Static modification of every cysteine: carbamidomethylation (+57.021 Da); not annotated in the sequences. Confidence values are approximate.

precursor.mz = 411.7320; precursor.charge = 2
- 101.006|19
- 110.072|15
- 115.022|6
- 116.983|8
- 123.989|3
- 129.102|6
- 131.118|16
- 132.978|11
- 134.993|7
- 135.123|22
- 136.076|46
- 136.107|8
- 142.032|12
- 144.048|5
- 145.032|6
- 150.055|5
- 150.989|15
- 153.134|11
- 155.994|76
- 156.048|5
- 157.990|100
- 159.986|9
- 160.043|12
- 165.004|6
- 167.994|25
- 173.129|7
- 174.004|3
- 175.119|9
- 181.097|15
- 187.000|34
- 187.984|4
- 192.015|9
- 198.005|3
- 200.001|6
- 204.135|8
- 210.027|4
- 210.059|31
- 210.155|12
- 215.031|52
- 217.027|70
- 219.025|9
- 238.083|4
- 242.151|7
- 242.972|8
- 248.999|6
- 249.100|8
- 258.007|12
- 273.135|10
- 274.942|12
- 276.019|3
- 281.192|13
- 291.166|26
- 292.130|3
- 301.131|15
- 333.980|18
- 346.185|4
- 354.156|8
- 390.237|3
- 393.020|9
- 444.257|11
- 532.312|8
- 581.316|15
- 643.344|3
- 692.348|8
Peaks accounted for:
mz,ion
153.134,y1 +K[Label:13C(6)]
210.155,y2 +G
281.192,y3 +A
444.257,y4 +Y
581.316,y5 +H
242.151,b2 +IQ
135.123,y1-H2O
136.107,y1-NH3
692.348,y6-NH3
110.072,imm(H)
136.076,imm(Y)
Leading candidate: IQHYAGK[Label:13C(6)]
Est. probability: 0.85
Mods: a heavy SILAC label on K7; Molecular formula: C31[13C]6H57N11O10; Calculated mass: 821.4491 Da; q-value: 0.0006; Organism: Mus musculus; Measured neutral mass: 821.449 Da; Order taken from the database: I1-Q2

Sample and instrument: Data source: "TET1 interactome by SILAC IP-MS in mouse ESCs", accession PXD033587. Sample source (organism): Mus musculus. The sample: material: embryonic stem cells; silac mix: Tet1 FLAG IP (light) vs empty vector IP (heavy). The protease used was trypsin. The mass spectrometer used was LTQ Orbitrap Velos, with HCD as the fragmentation method.